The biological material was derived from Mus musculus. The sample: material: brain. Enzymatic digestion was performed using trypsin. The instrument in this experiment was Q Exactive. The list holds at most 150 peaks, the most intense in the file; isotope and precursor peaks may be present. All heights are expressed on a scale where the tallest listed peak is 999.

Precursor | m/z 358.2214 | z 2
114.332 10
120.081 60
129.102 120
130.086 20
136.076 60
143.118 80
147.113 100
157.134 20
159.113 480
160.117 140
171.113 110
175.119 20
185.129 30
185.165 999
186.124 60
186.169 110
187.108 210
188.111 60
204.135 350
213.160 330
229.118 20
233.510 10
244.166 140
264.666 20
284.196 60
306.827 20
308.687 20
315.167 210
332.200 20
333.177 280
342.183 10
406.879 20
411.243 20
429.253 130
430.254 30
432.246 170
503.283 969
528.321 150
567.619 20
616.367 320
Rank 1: VLAVEGK
How sure: confident, 99%
Close rivals: nothing close
Modified residues: none
Molecular formula: C32H58N8O10
Theoretical neutral mass: 714.4276 Da
Intensity explained: 77%
Cleavages seen: 6 of 6
Taxon: Mus musculus
Observed mass: 714.428 Da
Order not fixed by the main ion series: none
Marked peaks: 147.11 (y1), 204.14 (y2), 333.18 (y3), 432.25 (y4), 503.28 (y5), 616.37 (y6), 308.69 (y6^2+), 213.16 (b2), 284.20 (b3), 129.10 (y1-H2O), 130.09 (y1-NH3), 186.12 (y2-H2O), 187.11 (y2-NH3), 315.17 (y3-H2O), 185.17 (a2), 143.12 (internal AV-CO), 157.13 (internal LA-CO), 171.11 (internal AV), 185.13 (internal LA), 229.12 (internal VE), 186.17 (a2 M+1), 188.11 (y2-NH3 M+1)